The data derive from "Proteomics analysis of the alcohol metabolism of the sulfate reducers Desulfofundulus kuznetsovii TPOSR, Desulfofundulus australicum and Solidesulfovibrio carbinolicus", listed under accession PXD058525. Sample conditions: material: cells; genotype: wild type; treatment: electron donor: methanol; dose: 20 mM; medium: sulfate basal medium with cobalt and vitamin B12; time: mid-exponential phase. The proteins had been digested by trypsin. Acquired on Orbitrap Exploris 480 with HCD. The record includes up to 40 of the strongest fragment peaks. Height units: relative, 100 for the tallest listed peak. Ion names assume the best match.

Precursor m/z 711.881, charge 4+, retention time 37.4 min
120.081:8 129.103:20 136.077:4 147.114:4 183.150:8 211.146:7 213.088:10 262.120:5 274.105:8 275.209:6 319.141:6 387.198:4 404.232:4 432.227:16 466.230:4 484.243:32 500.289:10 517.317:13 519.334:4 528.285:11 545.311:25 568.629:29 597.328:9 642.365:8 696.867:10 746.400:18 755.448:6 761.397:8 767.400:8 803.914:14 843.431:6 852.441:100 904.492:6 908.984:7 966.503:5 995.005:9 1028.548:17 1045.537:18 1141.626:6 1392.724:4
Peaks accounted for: 852.44 y16^2+ | 484.24 int(PLTGD) | 568.63 y16^3+ | 545.31 b5 | 129.10 y1-18 | 1045.54 y20^2+ | 746.40 y14^2+ | 1028.55 b10 | 432.23 b4 | 803.91 y15^2+ | 517.32 a5 | 528.29 b5-17 | 213.09 int(PD) | 696.87 y13^2+ | 995.01 y19^2+ | 597.33 int(PLTGDI) | 120.08 imm(F) | 767.40 y22^3+ | 642.37 b6 | 183.15 int(IP-28) | 274.11 int(TGD) | 908.98 y17^2+ | 211.15 int(IP) | 755.45 b7 | 843.43 y16-18^2+ | 275.21 y2 | 319.14 int(GFN) | 904.49 y8 | 1141.63 b11 | 262.12 int(FN) | 966.50 y18^2+ | 404.23 a4 | 147.11 y1 | 1392.72 y13 | 519.33 y4
Candidate peptides:
* LGFNIPLTGDIPDVGESSKNAAEMLKK (prob. 99%)
Modifications: none
Intensity explained: 94%
Bonds covered: 15 of 26
Protein match: Branched-chain amino acid ABC transporter substrate-binding protein (C3Y92_15025, A0A4P6HST2)
Position in protein: 27-53
Precursor neutral mass: 2843.495 Da
Residues the ladder does not order: L1-N4, G15-K19, N20-E23, M24-L25